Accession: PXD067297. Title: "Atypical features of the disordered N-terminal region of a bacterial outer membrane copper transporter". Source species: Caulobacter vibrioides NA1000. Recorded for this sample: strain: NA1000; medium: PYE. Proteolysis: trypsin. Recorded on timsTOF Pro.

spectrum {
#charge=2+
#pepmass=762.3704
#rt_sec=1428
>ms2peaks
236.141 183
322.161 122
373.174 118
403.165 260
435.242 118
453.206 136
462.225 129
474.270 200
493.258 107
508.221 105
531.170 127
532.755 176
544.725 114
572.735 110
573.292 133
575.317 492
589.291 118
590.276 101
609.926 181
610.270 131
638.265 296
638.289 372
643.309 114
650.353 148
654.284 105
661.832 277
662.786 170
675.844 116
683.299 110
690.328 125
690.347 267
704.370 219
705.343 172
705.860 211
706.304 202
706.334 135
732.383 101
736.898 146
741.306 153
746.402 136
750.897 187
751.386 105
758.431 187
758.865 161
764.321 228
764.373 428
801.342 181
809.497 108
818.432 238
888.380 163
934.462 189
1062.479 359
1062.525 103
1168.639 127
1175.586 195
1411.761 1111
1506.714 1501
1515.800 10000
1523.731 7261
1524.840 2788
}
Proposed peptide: NSFIEDKDTGELR (confidence 0.90)
Modifications: none
Molecular formula: C64H102N18O25
Backbone bonds with an ion: 8 of 12
Protein: Large ribosomal subunit protein bL32 (rpmF, B8GW65)
Protein positions: 25-37
Termini: one end was not made by the enzyme
Order not fixed by the main ion series: E5-D6, G10-R13
Assigned peaks: 474.270 y4 | 575.317 y5 | 610.270 b11-NH3^2+ | 661.832 y11^2+ | 690.347 y6 | 705.343 y12^2+ | 706.304 b6 | 818.432 y7 | 1062.525 y9 | 1175.586 y10 | 1523.731 prec